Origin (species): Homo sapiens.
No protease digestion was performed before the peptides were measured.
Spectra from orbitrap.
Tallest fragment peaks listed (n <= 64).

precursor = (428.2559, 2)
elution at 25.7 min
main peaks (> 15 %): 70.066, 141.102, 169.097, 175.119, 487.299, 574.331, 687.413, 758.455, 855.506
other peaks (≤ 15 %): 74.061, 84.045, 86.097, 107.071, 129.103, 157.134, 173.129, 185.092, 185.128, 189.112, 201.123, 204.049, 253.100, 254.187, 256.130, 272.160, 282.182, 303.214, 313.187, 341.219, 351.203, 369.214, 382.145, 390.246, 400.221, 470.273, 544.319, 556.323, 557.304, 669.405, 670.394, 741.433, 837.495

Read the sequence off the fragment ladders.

The precursor ion at m/z 428.2559 carries charge 2+, so its neutral mass is 854.497 Da.

Starting from water plus a proton (19.018), the y series reads from the C-terminus:
y1 175.119: +156.101 = R
y2 303.214: +128.095 = K
y3 390.246: +87.032 = S
y4 487.299: +97.053 = P
y5 574.331: +87.032 = S
y6 687.413: +113.082 = L/I
y7 758.455: +71.042 = A
Remaining mass between the last y ion and MH+: 97.05 = P

b-ion ladder, read starting at the N-terminus, from a single proton (1.007):
b2 169.097: +168.090 = perhaps A + P (order unknown)
b3 282.182: +113.085 = L/I
b4 369.214: +87.032 = S

Peptide match PAISPSKR; calc. mass 854.497 Da. These steps cannot tell L from I.

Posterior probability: 99%
Interpreted peaks:
mz,ion
175.119,y1
303.214,y2
390.246,y3
487.299,y4
574.331,y5
687.413,y6
758.455,y7
169.097,b2
282.182,b3
369.214,b4
470.273,y4-NH3
556.323,y5-H2O
557.304,y5-NH3
669.405,y6-H2O
670.394,y6-NH3
741.433,y7-NH3
351.203,b4-H2O
141.102,a2
254.187,a3
341.219,a4
855.506,prec
157.134,AI-CO internal
173.129,IS-CO internal
185.092,SP internal
185.128,AI internal
201.123,IS internal
272.160,AIS internal
313.187,PSK internal
400.221,SPSK internal
70.066,imm(P)
86.097,imm(L/I)